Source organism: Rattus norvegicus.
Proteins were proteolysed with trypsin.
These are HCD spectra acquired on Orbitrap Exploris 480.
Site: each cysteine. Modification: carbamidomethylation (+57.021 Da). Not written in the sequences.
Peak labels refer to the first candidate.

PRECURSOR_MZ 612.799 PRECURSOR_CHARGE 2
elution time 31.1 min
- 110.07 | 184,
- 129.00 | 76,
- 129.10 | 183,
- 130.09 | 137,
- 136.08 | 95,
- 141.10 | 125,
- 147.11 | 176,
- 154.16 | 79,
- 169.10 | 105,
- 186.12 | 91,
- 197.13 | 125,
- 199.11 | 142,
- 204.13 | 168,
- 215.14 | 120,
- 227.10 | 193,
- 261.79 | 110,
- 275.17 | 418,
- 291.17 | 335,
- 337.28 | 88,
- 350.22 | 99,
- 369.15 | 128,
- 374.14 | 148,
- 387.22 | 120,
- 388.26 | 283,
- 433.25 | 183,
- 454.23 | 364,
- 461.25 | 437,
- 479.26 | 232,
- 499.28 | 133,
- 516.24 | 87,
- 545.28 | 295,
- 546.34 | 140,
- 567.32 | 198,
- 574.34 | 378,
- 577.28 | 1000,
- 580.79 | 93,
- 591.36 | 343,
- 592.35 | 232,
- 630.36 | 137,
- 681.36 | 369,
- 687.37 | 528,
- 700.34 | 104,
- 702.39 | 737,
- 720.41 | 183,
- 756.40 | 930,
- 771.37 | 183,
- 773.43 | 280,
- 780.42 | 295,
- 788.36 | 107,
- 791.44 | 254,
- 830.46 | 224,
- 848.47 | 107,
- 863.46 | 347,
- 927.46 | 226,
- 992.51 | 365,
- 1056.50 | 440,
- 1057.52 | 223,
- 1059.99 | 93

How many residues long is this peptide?
Number of residues: 11.

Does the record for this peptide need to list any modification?
Yes, modified as follows: oxidation on M4.

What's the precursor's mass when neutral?
By the relation M = (m/z − 1.00728) × 2, M is 1223.583 Da.

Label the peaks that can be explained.
129.10: y1-H2O | 130.09: y1-NH3 | 136.08: imm. Y | 141.10: a2 | 147.11: y1 | 169.10: b2 | 186.12: y2-H2O | 204.13: y2 | 291.17: y3 | 374.14: int. PEM(+15.99) | 454.23: y4 | 545.28: y10-CH4SO++ | 567.32: y5 | 577.28: y10++ | 681.36: y6 | 771.37: b7 | 780.42: y7 | 863.46: y8-CH4SO | 927.46: y8 | 992.51: y9-CH4SO | 1056.50: y9

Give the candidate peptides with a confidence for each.
* APEM(+15.99)VNLYSGK (confidence 0.99)

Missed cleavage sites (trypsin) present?
Zero missed sites.

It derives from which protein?
AP2-associated protein kinase 1 (Aak1, P0C1X8), residues 227 to 237.

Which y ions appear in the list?
y1, y2, y3, y4, y5, y6, y7, y8, y9 and y10.